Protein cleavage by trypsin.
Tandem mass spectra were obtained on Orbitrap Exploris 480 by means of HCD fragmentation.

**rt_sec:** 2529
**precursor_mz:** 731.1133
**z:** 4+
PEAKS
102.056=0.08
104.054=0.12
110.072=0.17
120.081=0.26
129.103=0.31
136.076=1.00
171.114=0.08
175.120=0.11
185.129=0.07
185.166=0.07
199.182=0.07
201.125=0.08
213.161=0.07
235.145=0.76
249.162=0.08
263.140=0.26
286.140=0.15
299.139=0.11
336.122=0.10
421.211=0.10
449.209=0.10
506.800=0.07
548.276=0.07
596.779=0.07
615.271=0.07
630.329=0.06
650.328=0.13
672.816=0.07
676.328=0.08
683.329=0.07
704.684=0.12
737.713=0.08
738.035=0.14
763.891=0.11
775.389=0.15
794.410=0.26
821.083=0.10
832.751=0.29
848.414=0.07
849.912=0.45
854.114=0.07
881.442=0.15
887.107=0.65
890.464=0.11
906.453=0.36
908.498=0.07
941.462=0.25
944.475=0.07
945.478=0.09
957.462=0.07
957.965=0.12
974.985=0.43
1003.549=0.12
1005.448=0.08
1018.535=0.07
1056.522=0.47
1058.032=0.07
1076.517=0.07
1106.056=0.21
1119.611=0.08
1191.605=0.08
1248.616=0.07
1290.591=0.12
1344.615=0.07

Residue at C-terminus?
The residue is arginine (R).

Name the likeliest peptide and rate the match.
- VYYDGLVYHLGDEEQEGLRLFYSR: confident

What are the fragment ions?
y(1) +R at 175.120, y(12)²⁺ at 763.891, y(14)²⁺ +GD at 849.912, y(15)²⁺ +L at 906.453, y(16)²⁺ +H at 974.985, y(16)³⁺ at 650.328, y(17)²⁺ +Y at 1056.522, y(17)³⁺ at 704.684, y(18)²⁺ +V at 1106.056, y(18)³⁺ at 737.713, y(20)³⁺ +GL at 794.410, y(21)²⁺ +D at 1248.616, y(21)³⁺ at 832.751, y(22)³⁺ +Y at 887.107, y(23)³⁺ +Y at 941.462, b(2) +VY at 263.140, a(2) at 235.145, internal GL at 171.114, internal LV-CO at 185.166, internal LV at 213.161, internal DGL at 286.140, internal YDG at 336.122, internal YDGL at 449.209, Imm-E at 102.056, Imm-H at 110.072, Imm-F at 120.081, Imm-Y at 136.076

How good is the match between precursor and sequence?
m/z (calc) = 731.1081; error = +7.2 ppm.

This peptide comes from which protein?
Chorismate dehydratase (mqnA, Q727U6, Nitratidesulfovibrio vulgaris), residues 239 to 262.